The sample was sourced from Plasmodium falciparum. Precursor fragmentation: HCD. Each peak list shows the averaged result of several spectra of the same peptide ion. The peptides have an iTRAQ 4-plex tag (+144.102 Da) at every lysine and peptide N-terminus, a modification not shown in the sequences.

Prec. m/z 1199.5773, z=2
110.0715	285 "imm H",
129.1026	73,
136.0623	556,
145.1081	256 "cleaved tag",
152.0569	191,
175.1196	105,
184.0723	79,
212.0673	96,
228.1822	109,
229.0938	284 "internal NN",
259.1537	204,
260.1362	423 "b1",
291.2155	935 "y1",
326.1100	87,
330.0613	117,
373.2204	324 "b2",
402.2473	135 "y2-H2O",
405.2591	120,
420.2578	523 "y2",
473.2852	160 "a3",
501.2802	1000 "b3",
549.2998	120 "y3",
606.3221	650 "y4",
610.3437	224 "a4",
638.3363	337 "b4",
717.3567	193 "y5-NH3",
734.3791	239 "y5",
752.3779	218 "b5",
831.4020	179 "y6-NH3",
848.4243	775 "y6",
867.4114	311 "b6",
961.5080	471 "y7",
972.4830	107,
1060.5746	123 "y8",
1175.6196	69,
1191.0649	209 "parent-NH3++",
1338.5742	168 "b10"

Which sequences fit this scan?
DIQHNDENNNVINQGEEK
Probability: 99%
Runners-up: nothing close

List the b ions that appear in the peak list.
b1, b2, b3, b4, b5, b6 and b10.

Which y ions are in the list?
y1, y2, y3, y4, y5, y6, y7 and y8.

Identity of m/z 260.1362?
The signal at m/z 260.1362 is annotated b1: the first residue (D), charge 1+.